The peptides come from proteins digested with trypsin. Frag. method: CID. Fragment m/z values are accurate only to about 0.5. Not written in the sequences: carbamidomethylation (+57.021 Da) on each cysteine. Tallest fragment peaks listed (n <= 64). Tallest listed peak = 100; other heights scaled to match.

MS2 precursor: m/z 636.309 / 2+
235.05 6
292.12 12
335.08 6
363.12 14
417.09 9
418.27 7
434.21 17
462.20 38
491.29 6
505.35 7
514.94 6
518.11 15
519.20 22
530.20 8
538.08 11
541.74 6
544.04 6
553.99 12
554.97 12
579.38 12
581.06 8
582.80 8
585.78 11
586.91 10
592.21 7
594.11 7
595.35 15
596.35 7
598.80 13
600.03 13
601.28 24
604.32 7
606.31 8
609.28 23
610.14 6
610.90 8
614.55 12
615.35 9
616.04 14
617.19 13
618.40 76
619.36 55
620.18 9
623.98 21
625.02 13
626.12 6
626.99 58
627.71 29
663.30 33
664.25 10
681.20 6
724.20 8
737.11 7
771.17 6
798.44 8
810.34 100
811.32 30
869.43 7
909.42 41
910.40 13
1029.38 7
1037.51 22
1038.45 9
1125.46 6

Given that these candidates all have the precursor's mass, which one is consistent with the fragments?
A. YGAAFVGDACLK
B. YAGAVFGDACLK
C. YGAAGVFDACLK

Option: B; peptide: YAGAVFGDACLK.

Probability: 0.99
Ions assigned: 235.05 = b2, 292.12 = b3, 335.08 = a4, 363.12 = b4, 434.21 = a5, 462.20 = b5, 491.29 = y4, 519.20 = y10++, 554.97 = y11++, 592.21 = b6-NH3, 606.31 = y5, 609.28 = b6, 610.14 = b6 M+1, 626.99 = precursor-H2O++, 663.30 = y6, 664.25 = y6 M+1, 810.34 = y7, 811.32 = y7 M+1, 909.42 = y8, 910.40 = y8 M+1, 1037.51 = y10, 1038.45 = y10 M+1, 1125.46 = b11